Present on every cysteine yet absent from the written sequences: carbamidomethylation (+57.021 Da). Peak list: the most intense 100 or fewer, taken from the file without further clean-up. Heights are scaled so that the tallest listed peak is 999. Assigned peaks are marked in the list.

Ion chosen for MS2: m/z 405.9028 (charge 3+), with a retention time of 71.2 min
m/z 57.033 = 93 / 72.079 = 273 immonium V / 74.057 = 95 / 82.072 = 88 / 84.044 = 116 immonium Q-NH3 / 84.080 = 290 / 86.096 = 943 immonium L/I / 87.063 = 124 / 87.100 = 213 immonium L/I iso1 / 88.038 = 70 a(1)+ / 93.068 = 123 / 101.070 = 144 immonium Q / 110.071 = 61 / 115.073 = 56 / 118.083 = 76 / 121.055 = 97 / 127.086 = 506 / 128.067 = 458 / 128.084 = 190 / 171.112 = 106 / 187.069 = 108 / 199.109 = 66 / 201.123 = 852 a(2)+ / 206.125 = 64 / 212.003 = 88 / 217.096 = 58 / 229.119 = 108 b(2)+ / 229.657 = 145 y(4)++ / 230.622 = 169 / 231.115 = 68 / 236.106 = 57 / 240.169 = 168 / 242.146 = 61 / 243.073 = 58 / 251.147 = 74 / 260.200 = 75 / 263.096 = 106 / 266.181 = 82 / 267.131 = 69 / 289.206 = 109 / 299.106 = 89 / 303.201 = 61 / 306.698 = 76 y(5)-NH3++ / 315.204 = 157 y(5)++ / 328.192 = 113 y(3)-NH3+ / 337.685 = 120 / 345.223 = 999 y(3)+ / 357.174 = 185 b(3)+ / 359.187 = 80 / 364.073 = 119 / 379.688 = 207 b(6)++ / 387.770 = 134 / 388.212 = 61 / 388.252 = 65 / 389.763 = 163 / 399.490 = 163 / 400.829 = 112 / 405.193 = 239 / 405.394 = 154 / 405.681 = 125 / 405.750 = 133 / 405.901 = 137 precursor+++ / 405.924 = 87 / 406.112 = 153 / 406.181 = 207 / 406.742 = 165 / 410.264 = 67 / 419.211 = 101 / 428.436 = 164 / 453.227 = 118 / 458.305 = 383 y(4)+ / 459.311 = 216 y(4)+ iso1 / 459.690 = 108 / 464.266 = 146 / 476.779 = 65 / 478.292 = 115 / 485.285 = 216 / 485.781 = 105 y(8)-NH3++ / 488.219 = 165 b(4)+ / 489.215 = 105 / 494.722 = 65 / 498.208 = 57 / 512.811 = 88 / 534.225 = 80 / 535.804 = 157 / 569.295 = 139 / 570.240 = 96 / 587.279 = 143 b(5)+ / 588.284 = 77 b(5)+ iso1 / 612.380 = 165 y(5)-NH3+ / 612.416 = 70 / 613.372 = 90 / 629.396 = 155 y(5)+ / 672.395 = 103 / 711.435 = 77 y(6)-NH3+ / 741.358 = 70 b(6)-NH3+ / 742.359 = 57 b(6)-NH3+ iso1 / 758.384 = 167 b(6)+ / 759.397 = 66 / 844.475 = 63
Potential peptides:
1. DLQMVK[+43.0058]IGLR (probable)
PTMs: carbamylation on K6
Molecular formula: C52H94N16O15S
Mass error: +5.0 ppm
Explained intensity: 43%
Cleavages seen: 6 of 9
Protein: Prohibitin (L484_010535, W9R5K3)
Position in protein: 94-103

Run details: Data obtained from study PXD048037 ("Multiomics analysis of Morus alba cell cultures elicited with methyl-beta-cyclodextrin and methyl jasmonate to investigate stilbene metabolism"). Species of origin: Morus alba. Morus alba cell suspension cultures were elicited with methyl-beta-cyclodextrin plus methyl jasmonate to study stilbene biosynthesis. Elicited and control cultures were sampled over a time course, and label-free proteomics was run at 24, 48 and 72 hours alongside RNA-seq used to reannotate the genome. Sample conditions: material: suspension culture cells; extract: total protein, phenol extraction, tryptic digest. Cleavage enzyme: trypsin. Mass spectrometer: 6550 iFunnel Q-TOF LC/MS. Fragmentation method: CID.